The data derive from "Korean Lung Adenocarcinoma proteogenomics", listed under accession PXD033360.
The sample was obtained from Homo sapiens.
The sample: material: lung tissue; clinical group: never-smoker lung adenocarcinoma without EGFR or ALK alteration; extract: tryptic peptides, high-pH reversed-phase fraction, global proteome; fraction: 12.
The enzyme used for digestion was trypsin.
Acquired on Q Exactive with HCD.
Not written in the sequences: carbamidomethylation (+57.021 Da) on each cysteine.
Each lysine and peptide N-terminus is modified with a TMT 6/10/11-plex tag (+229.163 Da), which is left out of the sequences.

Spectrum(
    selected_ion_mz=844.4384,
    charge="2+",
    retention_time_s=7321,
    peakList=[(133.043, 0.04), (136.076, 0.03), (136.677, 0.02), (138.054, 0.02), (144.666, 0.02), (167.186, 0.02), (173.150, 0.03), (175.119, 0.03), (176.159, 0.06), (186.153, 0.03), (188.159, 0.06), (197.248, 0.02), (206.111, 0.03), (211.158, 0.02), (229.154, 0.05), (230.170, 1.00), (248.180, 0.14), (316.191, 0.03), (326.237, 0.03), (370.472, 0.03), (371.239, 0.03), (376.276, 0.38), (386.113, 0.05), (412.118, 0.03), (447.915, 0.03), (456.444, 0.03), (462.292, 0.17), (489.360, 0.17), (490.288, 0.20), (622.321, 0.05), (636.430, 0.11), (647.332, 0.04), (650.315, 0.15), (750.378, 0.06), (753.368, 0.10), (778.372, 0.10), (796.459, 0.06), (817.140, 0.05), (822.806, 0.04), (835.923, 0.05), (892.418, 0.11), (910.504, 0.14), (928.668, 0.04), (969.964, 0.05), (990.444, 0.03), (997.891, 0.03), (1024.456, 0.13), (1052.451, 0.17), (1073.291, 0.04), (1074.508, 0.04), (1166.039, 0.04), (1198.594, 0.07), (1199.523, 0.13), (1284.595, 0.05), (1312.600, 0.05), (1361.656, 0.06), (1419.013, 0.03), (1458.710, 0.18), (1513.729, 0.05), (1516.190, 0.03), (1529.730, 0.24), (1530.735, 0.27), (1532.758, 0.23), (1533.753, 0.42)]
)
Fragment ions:
y1: 376.28
y2: 489.36
y3: 636.43
y4: 796.46
y5: 910.50
y7: 1198.59
y8: 1361.66
b2: 490.29
b3: 650.32
b4: 778.37
b5: 892.42
b6: 1052.45
b7: 1199.52
b8: 1312.60
a2: 462.29
a3: 622.32
a4: 750.38
a6: 1024.46
prec-NH3++: 835.92
imm(C(cam)): 133.04
imm(Y): 136.08
cleaved tag: 230.17
Sequence: PYCQNCFLK - near certain
Modified residues: only the fixed ones | Monoisotopic mass: 1686.8628 Da | Intensity explained: 55% | Protein: Paxillin (PXN, P49023) | Position in protein: 580-588 | Organism: Homo sapiens | Measured neutral mass: 1686.862 Da | Residues the ladder does not order: none